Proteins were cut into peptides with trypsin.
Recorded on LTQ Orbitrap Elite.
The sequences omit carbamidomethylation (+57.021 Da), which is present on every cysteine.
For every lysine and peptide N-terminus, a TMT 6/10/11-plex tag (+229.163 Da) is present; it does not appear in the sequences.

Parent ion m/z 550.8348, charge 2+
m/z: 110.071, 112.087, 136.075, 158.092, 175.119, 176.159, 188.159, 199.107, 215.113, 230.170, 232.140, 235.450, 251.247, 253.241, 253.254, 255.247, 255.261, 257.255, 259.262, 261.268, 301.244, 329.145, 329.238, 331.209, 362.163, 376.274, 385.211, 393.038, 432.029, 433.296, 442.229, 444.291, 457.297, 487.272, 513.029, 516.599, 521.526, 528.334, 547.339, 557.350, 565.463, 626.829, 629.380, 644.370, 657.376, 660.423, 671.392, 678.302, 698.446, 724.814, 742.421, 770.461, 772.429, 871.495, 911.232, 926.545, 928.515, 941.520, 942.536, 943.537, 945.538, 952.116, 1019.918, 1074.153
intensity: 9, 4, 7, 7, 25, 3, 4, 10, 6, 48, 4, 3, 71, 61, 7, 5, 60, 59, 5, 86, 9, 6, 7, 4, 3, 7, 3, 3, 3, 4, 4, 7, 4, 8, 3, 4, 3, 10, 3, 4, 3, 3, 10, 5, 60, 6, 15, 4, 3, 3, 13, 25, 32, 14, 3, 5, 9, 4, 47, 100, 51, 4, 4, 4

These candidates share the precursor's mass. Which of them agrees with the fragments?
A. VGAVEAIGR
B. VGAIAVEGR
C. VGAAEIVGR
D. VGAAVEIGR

It is C, VGAAEIVGR.

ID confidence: 99%
Peak assignments: 112.087 immonium R-NH3, 158.092 y1-NH3, 175.119 y1, 215.113 y2-NH3, 230.170 intact tag, 232.140 y2, 301.244 a1, 329.145 internal GAAE, 329.238 b1, 331.209 y3, 444.291 y4, 457.297 b3, 528.334 b4, 629.380 a5, 644.370 y6, 657.376 b5, 770.461 b6, 772.429 y8, 926.545 b8